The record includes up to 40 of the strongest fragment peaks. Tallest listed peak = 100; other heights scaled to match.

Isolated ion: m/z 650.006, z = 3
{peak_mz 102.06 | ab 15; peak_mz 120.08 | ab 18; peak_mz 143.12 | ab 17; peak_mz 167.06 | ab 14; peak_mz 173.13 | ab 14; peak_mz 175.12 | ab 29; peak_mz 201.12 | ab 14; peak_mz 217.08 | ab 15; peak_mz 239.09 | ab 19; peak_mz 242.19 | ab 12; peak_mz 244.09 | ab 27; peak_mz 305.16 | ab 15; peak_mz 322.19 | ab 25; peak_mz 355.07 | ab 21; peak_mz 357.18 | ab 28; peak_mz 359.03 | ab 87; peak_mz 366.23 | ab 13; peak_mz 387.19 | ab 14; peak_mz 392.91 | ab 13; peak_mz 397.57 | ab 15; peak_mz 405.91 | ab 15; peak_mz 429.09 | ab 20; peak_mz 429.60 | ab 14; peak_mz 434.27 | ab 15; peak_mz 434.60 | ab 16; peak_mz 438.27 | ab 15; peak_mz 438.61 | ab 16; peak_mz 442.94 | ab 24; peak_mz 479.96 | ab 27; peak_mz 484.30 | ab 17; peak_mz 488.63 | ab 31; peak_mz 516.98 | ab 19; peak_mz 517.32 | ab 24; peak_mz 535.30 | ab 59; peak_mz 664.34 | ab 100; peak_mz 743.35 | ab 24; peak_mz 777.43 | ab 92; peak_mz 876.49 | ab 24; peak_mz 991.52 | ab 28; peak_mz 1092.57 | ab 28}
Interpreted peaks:
ion	m/z
y5	664.34
y6	777.43
y4	535.30
y1	175.12
y8	991.52
y9	1092.57
internal INE	357.18
internal NE	244.09
y2	322.19
y7	876.49
b7	743.35
Imm-F	120.08
internal SE	217.08
Imm-E	102.06
y2-NH3	305.16
a2	173.13
b2	201.12
b4	387.19
Putative peptide: LSEGINELTDVIENVFR (confidence 0.99)
Mods: none; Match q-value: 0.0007

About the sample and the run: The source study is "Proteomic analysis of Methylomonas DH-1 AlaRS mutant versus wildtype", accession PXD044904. Source species: Methylomonas sp. The study asks why a single-point mutation (L219M) in alanyl-tRNA synthetase raises lactate tolerance in the methanotroph Methylomonas sp. DH-1. Whole-cell proteomes of strains carrying wild-type AlaRS or AlaRS L219M were compared under normal growth and lactate stress. Sample details: strain: DH-1; material: cells; medium: nitrate mineral salts medium with 20% methane. The proteins were cleaved with trypsin. Fragmentation by HCD; spectra measured on Q Exactive Plus.